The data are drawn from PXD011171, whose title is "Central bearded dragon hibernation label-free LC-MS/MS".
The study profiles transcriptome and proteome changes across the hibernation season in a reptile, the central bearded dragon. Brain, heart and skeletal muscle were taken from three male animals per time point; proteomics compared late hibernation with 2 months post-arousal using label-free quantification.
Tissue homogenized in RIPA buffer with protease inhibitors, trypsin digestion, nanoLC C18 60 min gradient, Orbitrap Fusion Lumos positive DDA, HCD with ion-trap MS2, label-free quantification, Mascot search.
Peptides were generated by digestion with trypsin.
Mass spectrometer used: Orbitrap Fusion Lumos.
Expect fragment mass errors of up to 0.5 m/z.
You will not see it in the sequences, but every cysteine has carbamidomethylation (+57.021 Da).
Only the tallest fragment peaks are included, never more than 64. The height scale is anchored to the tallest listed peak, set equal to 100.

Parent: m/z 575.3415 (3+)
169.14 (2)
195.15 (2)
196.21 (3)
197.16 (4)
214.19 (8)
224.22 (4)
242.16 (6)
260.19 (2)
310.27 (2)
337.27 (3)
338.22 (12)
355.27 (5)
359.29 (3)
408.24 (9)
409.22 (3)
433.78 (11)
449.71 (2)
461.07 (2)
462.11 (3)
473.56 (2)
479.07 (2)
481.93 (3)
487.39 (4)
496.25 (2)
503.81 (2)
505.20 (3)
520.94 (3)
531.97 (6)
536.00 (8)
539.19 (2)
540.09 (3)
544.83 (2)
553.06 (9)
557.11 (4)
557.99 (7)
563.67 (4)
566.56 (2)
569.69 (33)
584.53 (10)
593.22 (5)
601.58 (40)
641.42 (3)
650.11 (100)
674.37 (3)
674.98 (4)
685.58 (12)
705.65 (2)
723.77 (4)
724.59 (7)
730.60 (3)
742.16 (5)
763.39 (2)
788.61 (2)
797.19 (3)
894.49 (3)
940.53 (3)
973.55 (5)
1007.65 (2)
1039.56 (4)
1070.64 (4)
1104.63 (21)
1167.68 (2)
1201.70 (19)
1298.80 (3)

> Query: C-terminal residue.
L/I, leucine or isoleucine.

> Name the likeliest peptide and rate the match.
  QLLAPPPLYRSEVKL (prob. 99%)

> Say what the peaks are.
214.19 [a2]; 224.22 [b2-H2O]; 260.19 [y2]; 337.27 [b3-H2O]; 338.22 [b3-NH3]; 355.27 [b3]; 408.24 [b4-H2O]; 433.78 [y11^3]; 553.06 [y9^2]; 569.69 [precursor-H2O^3]; 601.58 [y10^2]; 650.11 [y11^2]; 685.58 [y12^2]; 742.16 [y13^2]; 797.19 [b14^2]; 894.49 [y7]; 1007.65 [y8]; 1104.63 [y9]; 1201.70 [y10]; 1298.80 [y11]